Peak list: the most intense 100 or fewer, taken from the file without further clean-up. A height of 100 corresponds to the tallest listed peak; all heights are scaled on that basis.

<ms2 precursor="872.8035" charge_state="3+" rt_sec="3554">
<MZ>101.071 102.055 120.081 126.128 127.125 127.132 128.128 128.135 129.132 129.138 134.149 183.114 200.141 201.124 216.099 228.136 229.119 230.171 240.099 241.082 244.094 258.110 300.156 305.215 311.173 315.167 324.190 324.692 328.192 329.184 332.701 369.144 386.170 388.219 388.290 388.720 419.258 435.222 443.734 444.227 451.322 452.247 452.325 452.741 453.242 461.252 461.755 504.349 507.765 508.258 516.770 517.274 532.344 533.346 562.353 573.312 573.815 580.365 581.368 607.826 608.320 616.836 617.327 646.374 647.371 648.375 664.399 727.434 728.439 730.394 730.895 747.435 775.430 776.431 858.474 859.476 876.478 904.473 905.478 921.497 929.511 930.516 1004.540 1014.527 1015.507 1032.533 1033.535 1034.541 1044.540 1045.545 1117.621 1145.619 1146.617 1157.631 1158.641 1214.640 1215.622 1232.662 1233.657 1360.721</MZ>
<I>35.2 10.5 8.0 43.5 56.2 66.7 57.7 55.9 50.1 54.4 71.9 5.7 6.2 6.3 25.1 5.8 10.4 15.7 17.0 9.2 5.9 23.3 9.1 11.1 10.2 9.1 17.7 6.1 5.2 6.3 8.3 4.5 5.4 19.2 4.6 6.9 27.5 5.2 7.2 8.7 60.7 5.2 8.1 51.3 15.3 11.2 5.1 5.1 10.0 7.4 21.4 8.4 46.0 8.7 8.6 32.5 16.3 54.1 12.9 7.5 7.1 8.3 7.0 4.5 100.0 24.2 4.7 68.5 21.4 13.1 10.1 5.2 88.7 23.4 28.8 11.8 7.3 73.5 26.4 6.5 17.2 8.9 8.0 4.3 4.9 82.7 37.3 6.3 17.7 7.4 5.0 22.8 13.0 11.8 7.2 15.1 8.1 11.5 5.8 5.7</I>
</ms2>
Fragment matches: 101.071 is immonium Q, 102.055 is immonium E, 120.081 is immonium F, 126.128 is tag reporter, 127.125 is tag reporter, 127.132 is tag reporter, 128.128 is tag reporter, 128.135 is tag reporter, 129.132 is tag reporter, 129.138 is tag reporter, 134.149 is tag reporter, 183.114 is int(LS-H2O), 200.141 is int(QV-CO), 201.124 is int(LS), 216.099 is int(SQ), 228.136 is int(QV), 229.119 is int(LD), 240.099 is int(QE-H2O), 244.094 is int(DQ), 258.110 is int(QE), 300.156 is int(LDA), 305.215 is cleaved tag, 311.173 is int(QLS-H2O), 315.167 is int(SQV), 329.184 is int(QLS), 386.170 is int(QEQ), 419.258 is b1, 451.322 is y1, 452.325 is y1 isotope, 504.349 is a2, 532.344 is b2, 533.346 is b2 isotope, 562.353 is y2-H2O, 580.365 is y2, 581.368 is y2 isotope, 647.371 is b3, 648.375 is b3 isotope, 727.434 is y3, 728.439 is y3 isotope, 747.435 is a4, 775.430 is b4, 776.431 is b4 isotope, 858.474 is y4, 859.476 is y4 isotope, 876.478 is a5, 904.473 is b5, 905.478 is b5 isotope, 921.497 is y13++, 929.511 is y5, 930.516 is y5 isotope, 1004.540 is a6, 1014.527 is b6-H2O, 1015.507 is b6-NH3, 1032.533 is b6, 1033.535 is b6 isotope, 1034.541 is b6 2nd isotope, 1044.540 is y6, 1045.545 is y6 isotope, 1117.621 is a7, 1145.619 is b7, 1146.617 is b7 isotope, 1157.631 is y7, 1158.641 is y7 isotope, 1214.640 is b8-H2O, 1215.622 is b8-NH3
Proposed peptide: [+304.2071]-NLDQEQLSQVLDAMFEK[+304.2071] (confidence 0.99)
Mods: a TMTpro tag on the N-terminus and a TMTpro tag on K17
Elemental formula: C102[13C]14H188N24[15N]4O37S
Monoisotopic mass: 2615.3762 Da
Bonds covered: 14 of 16
Species: Mus musculus
Measured neutral mass: 2615.389 Da

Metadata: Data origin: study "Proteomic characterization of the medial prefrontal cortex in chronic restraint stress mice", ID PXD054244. Taxonomy: Mus musculus. Conditions of this sample: material: medial prefrontal cortex. Digestion: trypsin. Spectra from Orbitrap Fusion Lumos.